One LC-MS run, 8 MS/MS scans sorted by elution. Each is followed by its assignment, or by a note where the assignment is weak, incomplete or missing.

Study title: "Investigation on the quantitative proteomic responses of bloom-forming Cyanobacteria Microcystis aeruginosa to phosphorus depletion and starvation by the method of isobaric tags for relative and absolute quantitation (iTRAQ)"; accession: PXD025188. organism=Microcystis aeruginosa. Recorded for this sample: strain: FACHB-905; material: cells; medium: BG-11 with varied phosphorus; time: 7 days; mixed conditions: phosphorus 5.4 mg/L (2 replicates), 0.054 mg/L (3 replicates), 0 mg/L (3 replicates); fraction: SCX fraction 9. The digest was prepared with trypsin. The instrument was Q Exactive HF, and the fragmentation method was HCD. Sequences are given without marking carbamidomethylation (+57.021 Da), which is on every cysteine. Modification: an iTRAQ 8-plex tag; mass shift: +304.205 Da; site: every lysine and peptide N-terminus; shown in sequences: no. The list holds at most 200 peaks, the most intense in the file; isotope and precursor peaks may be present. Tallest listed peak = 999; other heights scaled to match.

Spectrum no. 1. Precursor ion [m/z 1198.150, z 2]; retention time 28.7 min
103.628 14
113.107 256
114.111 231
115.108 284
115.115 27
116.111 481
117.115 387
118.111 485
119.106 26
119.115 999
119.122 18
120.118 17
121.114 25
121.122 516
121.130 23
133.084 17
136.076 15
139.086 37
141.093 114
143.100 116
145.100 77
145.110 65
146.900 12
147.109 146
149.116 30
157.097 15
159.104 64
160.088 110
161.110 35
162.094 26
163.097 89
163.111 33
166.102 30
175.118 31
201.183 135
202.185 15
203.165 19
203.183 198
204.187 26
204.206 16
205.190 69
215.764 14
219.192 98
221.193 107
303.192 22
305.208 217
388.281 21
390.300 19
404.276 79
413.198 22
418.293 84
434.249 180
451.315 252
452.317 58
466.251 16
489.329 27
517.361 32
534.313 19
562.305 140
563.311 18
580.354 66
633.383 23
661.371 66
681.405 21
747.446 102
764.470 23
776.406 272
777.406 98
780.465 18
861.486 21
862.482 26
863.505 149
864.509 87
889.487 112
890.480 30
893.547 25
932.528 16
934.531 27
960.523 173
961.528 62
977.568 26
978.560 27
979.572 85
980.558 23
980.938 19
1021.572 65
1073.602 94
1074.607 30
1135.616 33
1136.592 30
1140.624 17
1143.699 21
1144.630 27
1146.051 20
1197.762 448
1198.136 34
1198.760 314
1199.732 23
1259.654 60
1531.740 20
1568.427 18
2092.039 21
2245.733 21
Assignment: EQVDLALADNSAPSVEK isolated at M+1
Probability correct: 0.98
Runners-up: none
Modified residues: only the fixed ones
Molecular formula: C89[13C]14H172N26[15N]2O36
Matched intensity: 64%
Precursor neutral mass: 2394.285 Da (M+1 peak)
Peak identities: tag reporter 113.11; tag reporter 114.11; tag reporter 115.11; tag reporter 115.12; tag reporter 116.11; tag reporter 117.12; tag reporter 118.11; tag reporter 119.11; tag reporter 119.12; tag reporter 119.12; tag reporter 120.12; tag reporter 121.11; tag reporter 121.12; intact tag 305.21; int PSVE 413.20; b1 434.25; y1 451.32; y1 M+1 452.32; a2 534.31; b2 562.31; b2 M+1 563.31; y2 580.35; a3 633.38; b3 661.37; b4 776.41; b4 M+1 777.41; a5 861.49; a5 M+1 862.48; y5 863.51; y5 M+1 864.51; b5 889.49; a6 932.53; y6 934.53; b6 960.52; b6 M+1 961.53; y7 1021.57; b7 1073.60; b7 M+1 1074.61; y8 1135.62; b8 1144.63; b9 1259.65

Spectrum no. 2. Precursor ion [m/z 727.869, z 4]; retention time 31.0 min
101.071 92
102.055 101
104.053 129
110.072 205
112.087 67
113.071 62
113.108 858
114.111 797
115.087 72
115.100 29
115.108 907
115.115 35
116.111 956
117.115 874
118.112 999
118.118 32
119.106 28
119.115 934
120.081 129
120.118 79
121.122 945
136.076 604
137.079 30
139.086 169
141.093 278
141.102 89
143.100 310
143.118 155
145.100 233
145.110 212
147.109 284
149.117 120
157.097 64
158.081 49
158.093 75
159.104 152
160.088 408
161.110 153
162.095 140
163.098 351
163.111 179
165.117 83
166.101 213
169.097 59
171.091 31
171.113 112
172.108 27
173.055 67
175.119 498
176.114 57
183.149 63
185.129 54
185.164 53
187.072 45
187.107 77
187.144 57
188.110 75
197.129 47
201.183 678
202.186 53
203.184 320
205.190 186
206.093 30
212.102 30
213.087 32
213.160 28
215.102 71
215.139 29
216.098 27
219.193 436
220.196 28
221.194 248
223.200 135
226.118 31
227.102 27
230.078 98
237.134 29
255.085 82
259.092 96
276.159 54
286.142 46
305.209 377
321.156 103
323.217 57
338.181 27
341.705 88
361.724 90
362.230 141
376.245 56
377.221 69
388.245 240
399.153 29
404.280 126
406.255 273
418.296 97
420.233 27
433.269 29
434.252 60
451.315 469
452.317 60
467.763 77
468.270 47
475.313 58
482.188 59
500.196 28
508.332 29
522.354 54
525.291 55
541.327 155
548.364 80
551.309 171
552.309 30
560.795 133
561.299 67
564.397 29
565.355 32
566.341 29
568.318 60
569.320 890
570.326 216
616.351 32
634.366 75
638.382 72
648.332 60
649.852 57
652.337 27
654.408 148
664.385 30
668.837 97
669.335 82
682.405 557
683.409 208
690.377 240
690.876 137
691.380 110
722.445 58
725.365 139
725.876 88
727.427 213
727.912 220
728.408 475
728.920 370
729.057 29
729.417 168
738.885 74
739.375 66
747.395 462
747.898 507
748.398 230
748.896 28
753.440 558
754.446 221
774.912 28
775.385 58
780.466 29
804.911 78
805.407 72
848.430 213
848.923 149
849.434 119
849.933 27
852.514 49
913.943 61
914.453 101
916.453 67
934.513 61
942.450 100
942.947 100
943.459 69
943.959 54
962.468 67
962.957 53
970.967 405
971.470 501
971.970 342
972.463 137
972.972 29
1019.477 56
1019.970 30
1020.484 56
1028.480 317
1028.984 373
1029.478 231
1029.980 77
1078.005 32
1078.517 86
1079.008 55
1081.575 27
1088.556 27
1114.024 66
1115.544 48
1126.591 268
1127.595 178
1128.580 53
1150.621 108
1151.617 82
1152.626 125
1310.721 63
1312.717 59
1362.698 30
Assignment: TYIAVDGGMSDNPRPITYQSVYR isolated at M+1
Probability correct: 0.99
Runners-up: none
Modified residues: only the fixed ones
Molecular formula: C121[13C]7H199N34[15N]O40S
Matched intensity: 58%
Precursor neutral mass: 2907.447 Da (M+1 peak)
Peak identities: imm. Q 101.07; imm. M 104.05; imm. R-NH3 112.09; tag reporter 113.11; tag reporter 114.11; tag reporter 115.11; tag reporter 115.12; tag reporter 116.11; tag reporter 117.12; tag reporter 118.11; tag reporter 118.12; tag reporter 119.11; tag reporter 119.12; tag reporter 120.12; tag reporter 121.12; imm. Y 136.08; imm. Y M+1 137.08; y1-NH3 158.09; y1 175.12; int DGG 230.08; int AVD 286.14; y2-NH3 321.16; y2 338.18; b1 406.26; a2 541.33; b2-H2O 551.31; b2-H2O M+1 552.31; b2 569.32; b2 M+1 570.33; y5 652.34; a3 654.41; b3-H2O 664.39; b3 682.41; b3 M+1 683.41; y11^2 690.38; y11^2 M+1 690.88; y11^2 M+2 691.38; int PRPITY 728.41; int PRPITY M+1 729.42; y12-NH3^2 738.89; y12^2 747.40; y12^2 M+1 747.90; y12^2 M+2 748.40; y12^2 M+3 748.90; b4 753.44; b4 M+1 754.45; y13^2 804.91; y13^2 M+1 805.41; y14^2 848.43; b5 852.51; y15^2 913.94; y15^2 M+1 914.45; y7 916.45; y16^2 942.45; y16^2 M+1 942.95; y17-NH3^2 962.47; y17^2 970.97; y17^2 M+1 971.47; y17^2 M+2 971.97; y17^2 M+3 972.46; y18-H2O^2 1019.48; y18-H2O^2 M+1 1019.97; y18^2 1028.48; y18^2 M+1 1028.98; y18^2 M+2 1029.48; y18^2 M+3 1029.98; y19^2 1078.01; b8 1081.58; y9 1126.59; y9 M+1 1127.60; b18^2 1128.58; y11-NH3 1362.70

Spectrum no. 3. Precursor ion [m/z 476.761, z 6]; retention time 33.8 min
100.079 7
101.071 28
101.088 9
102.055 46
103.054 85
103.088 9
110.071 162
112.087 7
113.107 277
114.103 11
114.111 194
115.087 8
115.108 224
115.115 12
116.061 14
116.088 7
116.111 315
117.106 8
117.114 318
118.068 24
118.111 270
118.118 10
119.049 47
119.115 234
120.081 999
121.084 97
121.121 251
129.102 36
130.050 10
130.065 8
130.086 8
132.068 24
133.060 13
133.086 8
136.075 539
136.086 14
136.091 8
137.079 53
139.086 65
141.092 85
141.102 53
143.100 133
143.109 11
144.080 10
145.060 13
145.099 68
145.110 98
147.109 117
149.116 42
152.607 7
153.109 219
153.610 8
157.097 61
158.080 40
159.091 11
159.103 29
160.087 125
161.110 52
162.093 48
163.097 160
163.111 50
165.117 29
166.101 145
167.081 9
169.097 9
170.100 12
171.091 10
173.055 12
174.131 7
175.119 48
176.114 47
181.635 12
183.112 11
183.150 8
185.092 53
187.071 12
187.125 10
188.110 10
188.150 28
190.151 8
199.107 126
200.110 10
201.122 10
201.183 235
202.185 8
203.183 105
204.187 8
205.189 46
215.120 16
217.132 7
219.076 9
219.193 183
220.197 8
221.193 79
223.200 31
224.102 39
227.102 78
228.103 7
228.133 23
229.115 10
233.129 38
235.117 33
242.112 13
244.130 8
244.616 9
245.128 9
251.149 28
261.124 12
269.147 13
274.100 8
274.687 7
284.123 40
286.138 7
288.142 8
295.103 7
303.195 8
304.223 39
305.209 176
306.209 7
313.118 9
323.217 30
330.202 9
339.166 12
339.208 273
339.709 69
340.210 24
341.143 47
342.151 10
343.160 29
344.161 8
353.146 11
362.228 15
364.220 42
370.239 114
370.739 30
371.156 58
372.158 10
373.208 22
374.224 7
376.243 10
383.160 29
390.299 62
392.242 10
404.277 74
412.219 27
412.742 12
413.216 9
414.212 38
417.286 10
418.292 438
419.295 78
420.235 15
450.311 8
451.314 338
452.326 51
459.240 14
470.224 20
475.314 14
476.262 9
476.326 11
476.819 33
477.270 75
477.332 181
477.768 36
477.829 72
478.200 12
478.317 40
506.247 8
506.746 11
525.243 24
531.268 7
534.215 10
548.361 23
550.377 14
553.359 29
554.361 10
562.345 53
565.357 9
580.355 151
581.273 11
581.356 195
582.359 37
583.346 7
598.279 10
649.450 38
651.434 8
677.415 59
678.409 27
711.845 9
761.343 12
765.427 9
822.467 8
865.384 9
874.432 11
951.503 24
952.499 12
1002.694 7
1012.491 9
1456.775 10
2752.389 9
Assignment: IYPSGEVQYLHPADGVFPEK isolated at M+1
Probability correct: 0.85
Runners-up: none
Modified residues: only the fixed ones
Molecular formula: C119[13C]14H200N30[15N]2O37
Matched intensity: 47%
Precursor neutral mass: 2854.522 Da (M+1 peak)
Peak identities: imm. Q 101.07; imm. E 102.06; imm. H 110.07; tag reporter 113.11; tag reporter 114.10; tag reporter 114.11; tag reporter 115.11; tag reporter 115.12; tag reporter 116.11; tag reporter 117.11; tag reporter 117.11; tag reporter 118.11; tag reporter 118.12; tag reporter 119.12; tag reporter 121.12; imm. Y 136.08; imm. Y M+1 137.08; int PSG-H2O 224.10; int PSG 242.11; int SGE 274.10; int PAD 284.12; int GEV 286.14; intact tag 305.21; intact tag M+1 306.21; y3-H2O^2 330.20; y3^2 339.21; y3^2 M+1 339.71; y3^2 M+2 340.21; int PADG 341.14; int ADGV 343.16; int ADGV M+1 344.16; int PSGE 371.16; int PSGE M+1 372.16; a1 390.30; y4^2 412.74; int YLH 414.21; b1 418.29; b1 M+1 419.30; y1 451.31; int PSGEV 470.22; a2 553.36; a2 M+1 554.36; y2-H2O 562.35; y2 580.36; b2 581.36; b2 M+1 582.36; int PSGEVQ 598.28; y3 677.42; b3 678.41; b5 822.47; b6 951.50; b6 M+1 952.50

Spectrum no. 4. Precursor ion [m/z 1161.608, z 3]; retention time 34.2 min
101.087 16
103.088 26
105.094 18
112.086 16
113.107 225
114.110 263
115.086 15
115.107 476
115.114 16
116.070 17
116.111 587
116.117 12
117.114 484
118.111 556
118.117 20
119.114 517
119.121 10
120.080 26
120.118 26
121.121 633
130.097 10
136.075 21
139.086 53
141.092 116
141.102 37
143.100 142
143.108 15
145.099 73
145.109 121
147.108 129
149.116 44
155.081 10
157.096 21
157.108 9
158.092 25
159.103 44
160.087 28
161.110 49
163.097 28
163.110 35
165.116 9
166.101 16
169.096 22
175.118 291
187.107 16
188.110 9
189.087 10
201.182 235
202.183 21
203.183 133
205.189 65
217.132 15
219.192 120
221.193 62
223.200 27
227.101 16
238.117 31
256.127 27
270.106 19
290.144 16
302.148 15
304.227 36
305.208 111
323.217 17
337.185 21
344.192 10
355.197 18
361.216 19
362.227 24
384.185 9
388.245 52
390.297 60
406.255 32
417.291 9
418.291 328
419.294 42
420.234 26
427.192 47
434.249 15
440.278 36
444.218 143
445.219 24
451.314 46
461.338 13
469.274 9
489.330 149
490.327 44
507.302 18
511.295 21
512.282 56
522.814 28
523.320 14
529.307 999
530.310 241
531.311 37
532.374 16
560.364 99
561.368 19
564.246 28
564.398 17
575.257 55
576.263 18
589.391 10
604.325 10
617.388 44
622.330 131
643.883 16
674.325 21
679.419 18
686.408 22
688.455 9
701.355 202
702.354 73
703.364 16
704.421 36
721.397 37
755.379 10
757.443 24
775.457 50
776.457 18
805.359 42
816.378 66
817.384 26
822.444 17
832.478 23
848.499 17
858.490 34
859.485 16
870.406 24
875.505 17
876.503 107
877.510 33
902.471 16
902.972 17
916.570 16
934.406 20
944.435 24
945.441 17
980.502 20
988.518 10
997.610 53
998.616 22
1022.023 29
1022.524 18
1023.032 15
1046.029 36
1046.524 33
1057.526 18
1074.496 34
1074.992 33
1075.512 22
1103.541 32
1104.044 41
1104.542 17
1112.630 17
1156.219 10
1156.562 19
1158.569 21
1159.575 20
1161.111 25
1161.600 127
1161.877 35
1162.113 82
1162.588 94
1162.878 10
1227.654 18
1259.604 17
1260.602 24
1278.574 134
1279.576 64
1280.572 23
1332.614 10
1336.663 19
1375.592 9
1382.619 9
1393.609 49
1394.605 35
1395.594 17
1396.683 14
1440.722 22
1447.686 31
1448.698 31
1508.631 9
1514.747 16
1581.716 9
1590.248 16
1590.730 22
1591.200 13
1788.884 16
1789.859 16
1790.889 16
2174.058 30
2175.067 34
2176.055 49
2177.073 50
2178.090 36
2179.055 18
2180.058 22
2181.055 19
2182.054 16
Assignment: LAAGSATPFGFDYKSTTTLQN[+0.9840]GDPASVR isolated at M+1
Probability correct: 0.85
Runners-up: none
Modified residues: deamidation on N21
Molecular formula: C140[13C]14H241N39[15N]2O50
Matched intensity: 62%
Precursor neutral mass: 3481.802 Da (M+1 peak)
Peak identities: imm. R-NH3 112.09; tag reporter 113.11; tag reporter 114.11; tag reporter 115.11; tag reporter 115.11; tag reporter 116.11; tag reporter 116.12; tag reporter 117.11; tag reporter 118.11; tag reporter 118.12; tag reporter 119.11; tag reporter 119.12; tag reporter 120.12; tag reporter 121.12; imm. Y 136.08; int PA-CO 141.10; y1-H2O 157.11; y1-NH3 158.09; int PA 169.10; y1 175.12; int SV 187.11; int ST 189.09; int PAS-H2O 238.12; int PAS 256.13; int GDP 270.11; int PFG 302.15; intact tag 305.21; y3-NH3 344.19; int PASV 355.20; y3 361.22; a1 390.30; b1 418.29; b1 M+1 419.29; a2 461.34; b2 489.33; y5-H2O 511.30; y5-NH3 512.28; y5 529.31; y5 M+1 530.31; y5 M+2 531.31; a3 532.37; b3 560.36; b3 M+1 561.37; a4 589.39; b4 617.39; b5-H2O 686.41; y7 701.36; y7 M+1 702.35; y7 M+2 703.36; b5 704.42; b6-H2O 757.44; b6 775.46; b6 M+1 776.46; y8 816.38; y8 M+1 817.38; b7-H2O 858.49; b7 876.50; b7 M+1 877.51; y9 944.44; y9 M+1 945.44; y16^2 1022.02; y16^2 M+1 1022.52; y16^2 M+2 1023.03; y10 1057.53; y11 1158.57; y11 M+1 1159.58; y12 1259.60; y12 M+1 1260.60; y14 1447.69; y14 M+1 1448.70

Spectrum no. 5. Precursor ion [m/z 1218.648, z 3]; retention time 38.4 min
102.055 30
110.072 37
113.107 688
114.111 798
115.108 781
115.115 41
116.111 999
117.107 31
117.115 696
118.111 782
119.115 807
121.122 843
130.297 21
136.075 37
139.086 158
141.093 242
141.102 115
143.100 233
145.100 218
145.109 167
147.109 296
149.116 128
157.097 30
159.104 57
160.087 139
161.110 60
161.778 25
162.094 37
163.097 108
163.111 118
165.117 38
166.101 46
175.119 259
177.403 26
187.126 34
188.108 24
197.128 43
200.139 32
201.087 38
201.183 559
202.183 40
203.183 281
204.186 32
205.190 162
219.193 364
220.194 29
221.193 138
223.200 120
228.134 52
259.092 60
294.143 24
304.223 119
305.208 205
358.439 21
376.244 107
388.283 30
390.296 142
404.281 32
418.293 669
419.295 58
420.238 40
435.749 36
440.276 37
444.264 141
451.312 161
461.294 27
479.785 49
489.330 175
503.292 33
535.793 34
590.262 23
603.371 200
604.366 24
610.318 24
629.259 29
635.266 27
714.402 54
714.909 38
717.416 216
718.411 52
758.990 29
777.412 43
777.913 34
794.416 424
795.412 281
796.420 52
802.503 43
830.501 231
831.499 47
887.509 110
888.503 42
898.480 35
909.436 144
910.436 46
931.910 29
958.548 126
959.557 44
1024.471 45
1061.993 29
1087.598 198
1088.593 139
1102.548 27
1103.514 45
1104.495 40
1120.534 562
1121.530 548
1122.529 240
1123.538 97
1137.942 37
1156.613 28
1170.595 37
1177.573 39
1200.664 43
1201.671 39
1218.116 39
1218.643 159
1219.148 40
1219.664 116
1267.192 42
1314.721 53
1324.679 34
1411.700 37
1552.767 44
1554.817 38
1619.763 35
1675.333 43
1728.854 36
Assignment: LANNLGAELNLTAEEEIKPN[+0.9840]DYQNLTR isolated at M+1
Probability correct: 0.45
Runners-up: LANNLGAELNLTAEEEIKPNDYQNLTR isolated at M+2 (confidence 0.45)
Deamidation and a 13C precursor both add about 1 Da.
Precursor neutral mass: 3652.922 Da (M+1 peak)
Peak identities for the leading candidate: imm. E 102.06; tag reporter 113.11; tag reporter 114.11; tag reporter 115.11; tag reporter 115.12; tag reporter 116.11; tag reporter 117.11; tag reporter 117.12; tag reporter 118.11; tag reporter 119.12; tag reporter 121.12; imm. Y 136.08; y1 175.12; intact tag 305.21; a1 390.30; b1 418.29; b1 M+1 419.30; b2 489.33; y4 503.29; b3 603.37; b4 717.42; y10^2 777.41; y10^2 M+1 777.91; y6 794.42; y6 M+1 795.41; y6 M+2 796.42; a5 802.50; b5 830.50; b5 M+1 831.50; b6 887.51; y12^2 898.48; y7 909.44; y7 M+1 910.44; b7 958.55; b7 M+1 959.56; y8 1024.47; b8 1087.60; b8 M+1 1088.59; y9-H2O 1103.51; y9-NH3 1104.50; b9 1200.66; b9 M+1 1201.67; b10 1314.72

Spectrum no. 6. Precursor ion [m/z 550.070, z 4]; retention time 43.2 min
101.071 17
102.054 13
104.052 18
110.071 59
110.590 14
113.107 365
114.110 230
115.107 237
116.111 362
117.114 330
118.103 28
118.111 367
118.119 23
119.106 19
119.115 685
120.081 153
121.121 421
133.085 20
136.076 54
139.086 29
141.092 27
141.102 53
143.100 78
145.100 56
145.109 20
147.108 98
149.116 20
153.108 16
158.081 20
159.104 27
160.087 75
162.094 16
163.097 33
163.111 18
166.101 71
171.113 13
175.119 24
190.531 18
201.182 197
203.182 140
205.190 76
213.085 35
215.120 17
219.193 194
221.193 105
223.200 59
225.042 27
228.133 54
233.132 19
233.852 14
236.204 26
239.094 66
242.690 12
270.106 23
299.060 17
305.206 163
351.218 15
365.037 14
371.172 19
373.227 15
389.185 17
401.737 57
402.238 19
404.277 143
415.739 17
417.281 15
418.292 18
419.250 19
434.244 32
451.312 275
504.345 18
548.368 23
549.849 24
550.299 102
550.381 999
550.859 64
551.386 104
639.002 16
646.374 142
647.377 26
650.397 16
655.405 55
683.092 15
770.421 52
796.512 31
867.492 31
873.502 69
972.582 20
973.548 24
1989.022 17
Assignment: GGLNVGAVLMLPDGFK isolated at M+1
Probability correct: 0.99
Runners-up: none
Modified residues: only the fixed ones
Molecular formula: C86[13C]14H166N24[15N]2O26S
Matched intensity: 49%
Precursor neutral mass: 2196.251 Da (M+1 peak)
Peak identities: imm. M 104.05; tag reporter 113.11; tag reporter 114.11; tag reporter 115.11; tag reporter 116.11; tag reporter 117.11; tag reporter 118.10; tag reporter 118.11; tag reporter 118.12; tag reporter 119.11; tag reporter 119.12; tag reporter 121.12; int VGA 228.13; int PDG 270.11; b2 419.25; y5^2 434.24; y1 451.31; a3 504.35; b4 646.37; b4 M+1 647.38; y3 655.41; y4 770.42; y5 867.49; b7 873.50; b8 972.58

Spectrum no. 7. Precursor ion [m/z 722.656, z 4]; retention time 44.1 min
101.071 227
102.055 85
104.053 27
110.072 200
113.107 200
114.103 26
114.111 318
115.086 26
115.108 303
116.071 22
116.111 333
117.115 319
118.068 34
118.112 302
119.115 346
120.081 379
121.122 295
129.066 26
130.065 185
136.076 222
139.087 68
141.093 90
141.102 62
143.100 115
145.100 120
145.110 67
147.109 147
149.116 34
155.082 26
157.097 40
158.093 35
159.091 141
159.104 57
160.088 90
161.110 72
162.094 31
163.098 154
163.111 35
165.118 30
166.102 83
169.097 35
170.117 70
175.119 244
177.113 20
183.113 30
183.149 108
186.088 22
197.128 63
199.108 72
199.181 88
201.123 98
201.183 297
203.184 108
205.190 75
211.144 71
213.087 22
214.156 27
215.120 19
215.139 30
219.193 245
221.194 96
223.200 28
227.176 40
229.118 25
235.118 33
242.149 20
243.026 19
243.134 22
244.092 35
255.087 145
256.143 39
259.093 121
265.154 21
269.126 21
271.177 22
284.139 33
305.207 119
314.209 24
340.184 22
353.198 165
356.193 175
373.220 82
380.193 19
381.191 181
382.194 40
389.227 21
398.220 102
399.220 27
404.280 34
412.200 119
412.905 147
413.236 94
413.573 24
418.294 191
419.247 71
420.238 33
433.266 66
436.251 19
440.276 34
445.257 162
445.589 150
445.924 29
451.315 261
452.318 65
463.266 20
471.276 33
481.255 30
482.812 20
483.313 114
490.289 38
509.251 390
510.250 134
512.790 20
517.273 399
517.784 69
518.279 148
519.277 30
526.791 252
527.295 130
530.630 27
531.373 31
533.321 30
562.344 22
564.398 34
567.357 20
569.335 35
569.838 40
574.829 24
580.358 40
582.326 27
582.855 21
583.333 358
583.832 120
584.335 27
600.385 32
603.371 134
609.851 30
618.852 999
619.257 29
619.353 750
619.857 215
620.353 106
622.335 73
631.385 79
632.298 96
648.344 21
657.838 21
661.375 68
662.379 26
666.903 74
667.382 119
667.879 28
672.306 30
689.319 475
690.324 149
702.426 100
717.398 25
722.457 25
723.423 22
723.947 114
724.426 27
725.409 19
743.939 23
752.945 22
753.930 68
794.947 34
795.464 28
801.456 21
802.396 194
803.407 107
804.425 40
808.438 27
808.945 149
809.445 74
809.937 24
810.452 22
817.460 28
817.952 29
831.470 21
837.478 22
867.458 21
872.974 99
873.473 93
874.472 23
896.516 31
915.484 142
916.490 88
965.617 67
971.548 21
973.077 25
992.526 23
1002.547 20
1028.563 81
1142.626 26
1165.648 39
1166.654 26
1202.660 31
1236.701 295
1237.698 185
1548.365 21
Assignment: QGLPHSQLAPPWQILILGDGSPTR isolated at M+2
Probability correct: 0.99
Runners-up: none
Modified residues: only the fixed ones
Molecular formula: C124[13C]7H209N36[15N]O36
Matched intensity: 60%
Precursor neutral mass: 2886.595 Da (M+2 peak)
Peak identities: imm. Q 101.07; imm. H 110.07; tag reporter 113.11; tag reporter 114.10; tag reporter 114.11; tag reporter 115.11; tag reporter 116.11; tag reporter 117.12; tag reporter 118.11; tag reporter 119.12; tag reporter 121.12; int AP-CO 141.10; y1-NH3 158.09; imm. W 159.09; int AP 169.10; y1 175.12; int LP-CO 183.15; int PT 199.11; int IL-CO 199.18; int LP 211.14; int QL-CO 214.16; int IL 227.18; int PH 235.12; int QL 242.15; int PW-CO 256.14; int PW 284.14; y3-NH3 356.19; y3 373.22; int PPW 381.19; int PPW M+1 382.19; int ILGD 399.22; int PWQ 412.20; b5^2 419.25; b1 433.27; b2 490.29; int PPWQ 509.25; int PPWQ M+1 510.25; y5 517.27; b7-H2O^2 517.78; y5 M+1 518.28; b7^2 526.79; b7^2 M+1 527.30; b8-NH3^2 574.83; b8^2 583.33; b8^2 M+1 583.83; b8^2 M+2 584.34; b3 603.37; b9-H2O^2 609.85; b9^2 618.85; b9^2 M+1 619.35; b9^2 M+2 619.86; b9^2 M+3 620.35; int PPWQI 622.34; y6 632.30; b10^2 667.38; b10^2 M+1 667.88; y7-NH3 672.31; y7 689.32; y7 M+1 690.32; y8 802.40; b12^2 808.95; b12^2 M+1 809.45; b5 837.48; b13^2 872.97; b13^2 M+1 873.47; y9 915.48; y9 M+1 916.49; y10 1028.56; b8 1165.65; b8 M+1 1166.65; b9 1236.70; b9 M+1 1237.70

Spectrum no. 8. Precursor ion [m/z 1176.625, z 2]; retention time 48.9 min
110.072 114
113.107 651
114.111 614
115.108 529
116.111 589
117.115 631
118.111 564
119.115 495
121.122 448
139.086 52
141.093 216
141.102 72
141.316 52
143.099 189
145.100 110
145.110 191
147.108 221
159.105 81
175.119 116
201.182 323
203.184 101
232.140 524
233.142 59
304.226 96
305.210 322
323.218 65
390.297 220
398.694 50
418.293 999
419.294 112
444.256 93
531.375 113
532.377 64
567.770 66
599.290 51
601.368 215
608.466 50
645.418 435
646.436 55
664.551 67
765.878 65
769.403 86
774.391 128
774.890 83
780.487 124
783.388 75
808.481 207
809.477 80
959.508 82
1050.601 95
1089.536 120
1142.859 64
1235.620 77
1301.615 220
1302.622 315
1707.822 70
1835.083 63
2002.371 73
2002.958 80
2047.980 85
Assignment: LLNYIEPDVIHVMYDGR isolated at M+1
Probability correct: 0.99
Runners-up: none
Modified residues: only the fixed ones
Molecular formula: C100[13C]7H167N26[15N]O30S
Matched intensity: 71%
Precursor neutral mass: 2351.235 Da (M+1 peak)
Peak identities: imm. H 110.07; tag reporter 113.11; tag reporter 114.11; tag reporter 115.11; tag reporter 116.11; tag reporter 117.12; tag reporter 118.11; tag reporter 119.12; tag reporter 121.12; y1 175.12; y2 232.14; y2 M+1 233.14; intact tag 305.21; a1 390.30; b1 418.29; b1 M+1 419.29; b2 531.38; b2 M+1 532.38; b3 645.42; a4 780.49; b4 808.48; b6 1050.60; y9 1089.54; y11 1301.62; y11 M+1 1302.62